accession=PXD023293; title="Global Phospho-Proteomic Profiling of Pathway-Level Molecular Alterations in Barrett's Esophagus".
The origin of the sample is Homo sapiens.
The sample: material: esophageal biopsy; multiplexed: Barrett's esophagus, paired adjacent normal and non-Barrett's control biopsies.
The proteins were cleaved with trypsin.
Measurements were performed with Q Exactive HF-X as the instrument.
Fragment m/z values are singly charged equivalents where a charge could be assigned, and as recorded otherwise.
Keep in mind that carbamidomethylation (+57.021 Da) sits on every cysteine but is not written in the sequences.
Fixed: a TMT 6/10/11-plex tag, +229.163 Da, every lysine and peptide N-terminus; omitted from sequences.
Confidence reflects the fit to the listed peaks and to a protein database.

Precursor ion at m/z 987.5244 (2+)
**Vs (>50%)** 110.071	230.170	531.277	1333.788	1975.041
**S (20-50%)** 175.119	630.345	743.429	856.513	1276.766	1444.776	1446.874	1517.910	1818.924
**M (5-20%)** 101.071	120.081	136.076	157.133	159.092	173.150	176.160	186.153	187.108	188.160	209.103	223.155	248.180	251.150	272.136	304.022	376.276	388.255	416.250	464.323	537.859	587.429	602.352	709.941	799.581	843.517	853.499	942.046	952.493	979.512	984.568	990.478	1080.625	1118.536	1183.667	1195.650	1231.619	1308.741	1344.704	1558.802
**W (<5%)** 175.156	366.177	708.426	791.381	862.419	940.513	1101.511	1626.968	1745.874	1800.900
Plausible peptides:
- WDVLIQQATQCLNR: 0.99
Calculated monoisotopic mass: 1973.0356 Da | Precursor mass error: -0.7 ppm | Matched intensity: 43% | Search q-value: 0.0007 | From protein: Heterogeneous nuclear ribonucleoprotein U-like protein 1 (HNRNPUL1, Q9BUJ2) | Organism: Homo sapiens | Neutral mass: 1973.034 Da | Order not shown by the fragments: T9-N13
Peak labels: 101.071 -> immonium Q; 159.092 -> immonium W; 175.119 -> y1; 230.170 -> intact tag; 272.136 -> y2-17; 388.255 -> a1; 416.250 -> b1; 531.277 -> b2; 602.352 -> a3; 630.345 -> b3; 743.429 -> b4; 791.381 -> y6; 856.513 -> b5; 862.419 -> y7; 984.568 -> b6; 990.478 -> y8; 1101.511 -> y9-17; 1118.536 -> y9; 1183.667 -> b8; 1231.619 -> y10; 1344.704 -> y11; 1558.802 -> y13